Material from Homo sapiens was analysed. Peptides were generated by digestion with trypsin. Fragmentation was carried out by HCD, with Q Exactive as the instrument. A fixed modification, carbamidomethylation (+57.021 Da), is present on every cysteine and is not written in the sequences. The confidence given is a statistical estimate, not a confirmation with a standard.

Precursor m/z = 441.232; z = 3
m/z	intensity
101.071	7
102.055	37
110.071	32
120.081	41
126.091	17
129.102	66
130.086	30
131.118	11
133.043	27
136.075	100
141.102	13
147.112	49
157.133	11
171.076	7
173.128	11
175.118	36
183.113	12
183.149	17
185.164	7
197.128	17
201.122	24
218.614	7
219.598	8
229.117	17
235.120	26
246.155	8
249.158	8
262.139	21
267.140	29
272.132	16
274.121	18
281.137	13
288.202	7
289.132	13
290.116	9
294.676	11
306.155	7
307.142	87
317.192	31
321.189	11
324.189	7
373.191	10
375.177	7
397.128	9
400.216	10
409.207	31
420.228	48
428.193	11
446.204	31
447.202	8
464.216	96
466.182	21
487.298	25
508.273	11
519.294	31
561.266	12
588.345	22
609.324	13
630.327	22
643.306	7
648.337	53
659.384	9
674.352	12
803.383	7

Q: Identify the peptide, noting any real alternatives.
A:
1. KM[Oxidation]STPIEVLCK - secure

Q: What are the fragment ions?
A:
- 147.112: y1
- 307.142: y2
- 420.228: y3
- 519.294: y4
- 648.337: y5
- 464.216: b4
- 561.266: b5
- 281.137: b5++
- 674.352: b6
- 508.273: b9++
- 129.102: y1-H2O
- 130.086: y1-NH3
- 289.132: y2-H2O
- 290.116: y2-NH3
- 630.327: y5-H2O
- 400.216: b4-CH4SO
- 446.204: b4-H2O
- 272.132: b5-H2O++
- 373.191: int VLC
- 102.055: Imm-E
- 133.043: Imm-C(cam)

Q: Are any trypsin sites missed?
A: Uncut after K1; total 1.

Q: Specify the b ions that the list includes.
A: b4, b5, b6 and b9.

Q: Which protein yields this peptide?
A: Casein kinase I isoform delta (CSNK1D, P48730), residues 232 to 242; it is shared, with other genes numbering 1.

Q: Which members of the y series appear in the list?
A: y1, y2, y3, y4 and y5.